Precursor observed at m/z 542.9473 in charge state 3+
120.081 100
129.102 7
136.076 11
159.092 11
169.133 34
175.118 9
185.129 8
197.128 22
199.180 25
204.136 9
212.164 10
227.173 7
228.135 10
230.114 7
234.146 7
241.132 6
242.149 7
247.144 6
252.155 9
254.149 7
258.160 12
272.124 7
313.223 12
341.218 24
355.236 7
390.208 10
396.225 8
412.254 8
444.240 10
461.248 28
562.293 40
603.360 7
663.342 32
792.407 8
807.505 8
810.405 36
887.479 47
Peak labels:
ion	m/z
F immonium	120.08
y5	562.29
y7	810.41
y6	663.34
y4	461.25
a2	258.16
W immonium	159.09
y3	390.21
y1	175.12
y7-H2O	792.41
internal-VGD	272.12
internal-VF	247.14
Match: WVGDVFIFTTATNR
Conf.: high
Close rivals: none
Monoisotopic mass: 1625.8202 Da; Mass error: -0.1 ppm; Matched intensity: 49%; Cleavages seen: 6 of 13; Protein: Coatomer subunit beta' (SEC27, P41811); Residues: 541-554; Observed mass: 1625.820 Da; Stretches of unproven order: W1-I7, T12-N13

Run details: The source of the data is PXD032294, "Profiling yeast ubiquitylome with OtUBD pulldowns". The sample analysed here came from Saccharomyces cerevisiae. Recorded for this sample: material: whole cell lysate, affinity pulldown eluate; medium: YPD; time: mid-exponential phase. The peptides result from digestion with trypsin. Instrument: Q Exactive.